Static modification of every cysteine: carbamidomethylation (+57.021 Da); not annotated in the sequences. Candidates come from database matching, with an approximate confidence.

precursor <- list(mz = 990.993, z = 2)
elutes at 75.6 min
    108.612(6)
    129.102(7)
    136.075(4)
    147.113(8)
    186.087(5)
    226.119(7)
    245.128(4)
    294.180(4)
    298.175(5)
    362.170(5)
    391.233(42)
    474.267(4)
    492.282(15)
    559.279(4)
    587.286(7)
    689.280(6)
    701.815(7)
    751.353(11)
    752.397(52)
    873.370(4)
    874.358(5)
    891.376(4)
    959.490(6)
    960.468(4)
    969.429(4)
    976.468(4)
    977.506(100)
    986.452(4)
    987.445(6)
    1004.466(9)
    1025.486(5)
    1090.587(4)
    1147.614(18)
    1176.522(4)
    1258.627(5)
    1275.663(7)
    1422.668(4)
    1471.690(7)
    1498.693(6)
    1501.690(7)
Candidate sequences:
#1 LTTENM[+15.9949]QGIPQPYTPFK | very high
Mods: oxidation on M6; Monoisotopic mass: 1979.9663 Da; Matched intensity: 86%; Cleavages seen: 10 of 16; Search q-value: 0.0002; Measured neutral mass: 1979.971 Da; Order not shown by the fragments: L1-N5, P10-Q11, P12-Y13
Peak assignments: y1-18 129.102 | immonium Y 136.075 | y1 147.113 | int(QG) 186.087 | int(PQ) 226.119 | int(PF) 245.128 | y2 294.180 | b3-18 298.175 | int(PYT) 362.170 | y3 391.233 | y4-18 474.267 | y4 492.282 | b5 559.279 | b6-17 689.280 | y6 752.397 | b8-18 873.370 | b8-17 874.358 | b8 891.376 | y8-18 959.490 | y8-17 960.468 | a9 976.468 | y8 977.506 | b9-18 986.452 | b9-17 987.445 | b9 1004.466 | y9 1090.587 | y10 1147.614 | y11-17 1258.627 | y11 1275.663 | b13-18 1471.690

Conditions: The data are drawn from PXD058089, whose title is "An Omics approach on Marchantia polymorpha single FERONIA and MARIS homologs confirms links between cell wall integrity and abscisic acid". The sample comes from Marchantia polymorpha. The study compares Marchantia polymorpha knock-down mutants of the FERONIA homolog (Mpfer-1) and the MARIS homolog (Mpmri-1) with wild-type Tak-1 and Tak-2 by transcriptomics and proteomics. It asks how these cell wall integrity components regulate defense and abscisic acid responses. Sample conditions: run type: fraction series; material: thallus with rhizoids; pooled conditions: Tak-1, Tak-2, Mpfer-1, Mpmri-1; extract: strong cation exchange fractionation; fraction: SCX fraction 5. Enzyme used for proteolysis: trypsin. MS instrument: Q Exactive Plus | fragmentation: HCD.